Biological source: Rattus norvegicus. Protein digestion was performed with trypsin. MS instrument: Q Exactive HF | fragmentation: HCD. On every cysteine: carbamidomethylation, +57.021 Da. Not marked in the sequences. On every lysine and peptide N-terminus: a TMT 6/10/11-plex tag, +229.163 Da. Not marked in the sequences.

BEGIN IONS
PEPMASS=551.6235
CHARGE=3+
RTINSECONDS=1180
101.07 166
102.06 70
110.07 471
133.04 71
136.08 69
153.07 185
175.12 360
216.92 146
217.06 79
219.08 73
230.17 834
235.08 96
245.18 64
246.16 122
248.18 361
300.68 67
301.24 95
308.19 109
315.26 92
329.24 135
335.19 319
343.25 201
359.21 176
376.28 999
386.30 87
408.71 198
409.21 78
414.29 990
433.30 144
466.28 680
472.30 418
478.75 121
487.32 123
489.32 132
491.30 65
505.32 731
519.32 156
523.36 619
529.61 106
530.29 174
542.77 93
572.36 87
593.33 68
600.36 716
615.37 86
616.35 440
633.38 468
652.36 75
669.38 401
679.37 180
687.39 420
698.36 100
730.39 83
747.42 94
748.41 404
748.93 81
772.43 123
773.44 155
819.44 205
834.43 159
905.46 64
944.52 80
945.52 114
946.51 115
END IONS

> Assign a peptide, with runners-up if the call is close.
ELQSM(ox)ADQEK
Posterior probability: 99%

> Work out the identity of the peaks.
101.07 -> imm Q | 102.06 -> imm E | 217.06 -> int(SM(ox)-H2O) | 219.08 -> int(M(ox)A) | 230.17 -> cleaved tag | 235.08 -> int(SM(ox)) | 308.19 -> y3-H2O²⁺ | 359.21 -> b1 | 376.28 -> y1 | 472.30 -> b2 | 505.32 -> y2 | 572.36 -> a3 | 600.36 -> b3 | 615.37 -> y3-H2O | 616.35 -> y3-NH3 | 633.38 -> y3 | 669.38 -> b4-H2O | 687.39 -> b4 | 730.39 -> y4-H2O | 748.41 -> y4 | 819.44 -> y5 | 834.43 -> b5 | 905.46 -> b6

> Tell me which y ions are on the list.
y1, y2, y3, y4 and y5.